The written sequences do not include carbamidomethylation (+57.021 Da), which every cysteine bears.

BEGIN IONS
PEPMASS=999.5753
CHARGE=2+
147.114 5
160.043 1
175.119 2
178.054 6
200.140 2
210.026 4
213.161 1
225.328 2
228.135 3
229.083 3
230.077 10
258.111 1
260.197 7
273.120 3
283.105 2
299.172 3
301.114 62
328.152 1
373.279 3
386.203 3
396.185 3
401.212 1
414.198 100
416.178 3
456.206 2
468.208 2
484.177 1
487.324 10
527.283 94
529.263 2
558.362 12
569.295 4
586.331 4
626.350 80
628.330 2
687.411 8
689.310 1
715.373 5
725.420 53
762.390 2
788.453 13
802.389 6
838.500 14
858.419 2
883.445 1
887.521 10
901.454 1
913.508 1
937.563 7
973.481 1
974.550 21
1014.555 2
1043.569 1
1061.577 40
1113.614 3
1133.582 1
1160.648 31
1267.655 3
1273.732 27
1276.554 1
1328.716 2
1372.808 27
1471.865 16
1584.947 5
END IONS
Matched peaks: 147.114 = y1 | 260.197 = y2 | 373.279 = y3 | 487.324 = y4 | 558.362 = y5 | 687.411 = y6 | 788.453 = y7 | 887.521 = y8 | 974.550 = y9 | 1061.577 = y10 | 1160.648 = y11 | 1273.732 = y12 | 1372.808 = y13 | 1471.865 = y14 | 1584.947 = y15 | 230.077 = b2 | 301.114 = b3 | 414.198 = b4 | 527.283 = b5 | 626.350 = b6 | 725.420 = b7 | 838.500 = b8 | 937.563 = b9 | 1043.569 = y10-H2O | 283.105 = b3-H2O | 396.185 = b4-H2O | 273.120 = a3 | 386.203 = a4 | 200.140 = int NI-CO | 213.161 = int LV | 228.135 = int NI | 299.172 = int ANI | 416.178 = int TEAN
Plausible peptides:
- (+43.01)-GEALLVVLVSSVTEANIIK - 0.90
Mods: carbamylation on the N-terminus
Formula: C89H156N22O29
Calculated monoisotopic mass: 1997.1409 Da
Mass error: -2.4 ppm
Cleavages seen: 17 of 18
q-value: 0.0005
Source protein: Small ribosomal subunit protein eS12 (RPS12, P48589)
Location: 55-73
Precursor neutral mass: 1997.136 Da

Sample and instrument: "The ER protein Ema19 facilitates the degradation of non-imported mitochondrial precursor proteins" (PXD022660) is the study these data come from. Species in the dataset: Chlamydomonas reinhardtii and Saccharomyces cerevisiae. The sample: material: cell lysate; medium: full medium with 2% glucose; extract: GFP-Trap co-immunoprecipitation, on-bead tryptic digest. For digestion, trypsin was used. Tandem mass spectra were obtained on Q Exactive HF. Processing: isotope clusters collapsed and converted to charge 1; other peaks left as measured.